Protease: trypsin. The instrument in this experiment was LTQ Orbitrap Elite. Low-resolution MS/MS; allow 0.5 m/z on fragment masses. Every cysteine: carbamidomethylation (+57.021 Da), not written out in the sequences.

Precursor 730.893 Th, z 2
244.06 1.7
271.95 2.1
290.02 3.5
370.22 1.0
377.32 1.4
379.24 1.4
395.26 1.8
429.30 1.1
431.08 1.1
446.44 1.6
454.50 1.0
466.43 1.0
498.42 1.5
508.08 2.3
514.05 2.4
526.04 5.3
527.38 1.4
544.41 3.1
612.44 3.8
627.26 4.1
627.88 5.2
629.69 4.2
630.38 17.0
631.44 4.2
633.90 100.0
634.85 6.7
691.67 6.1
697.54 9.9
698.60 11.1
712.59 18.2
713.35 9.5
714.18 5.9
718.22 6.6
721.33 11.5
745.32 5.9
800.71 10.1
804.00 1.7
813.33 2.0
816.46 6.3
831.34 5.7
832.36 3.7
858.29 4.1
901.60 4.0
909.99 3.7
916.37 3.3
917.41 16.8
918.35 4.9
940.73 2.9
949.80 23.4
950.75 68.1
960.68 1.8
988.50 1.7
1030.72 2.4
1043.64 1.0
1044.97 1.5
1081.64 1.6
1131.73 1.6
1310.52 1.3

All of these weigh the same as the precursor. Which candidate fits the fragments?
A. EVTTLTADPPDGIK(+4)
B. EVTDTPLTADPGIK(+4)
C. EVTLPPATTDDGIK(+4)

Chosen: A (EVTTLTADPPDGIK(+4)).

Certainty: firm, 99%
Matched peaks:
544.41	b5+
612.44	y6-H2O+
627.26	b6-H2O+
630.38	y6+
631.44	y6+ isotope
745.32	y7+
813.33	b8-H2O+
816.46	y8+
831.34	b8+
832.36	b8+ isotope
917.41	y9+
918.35	y9+ isotope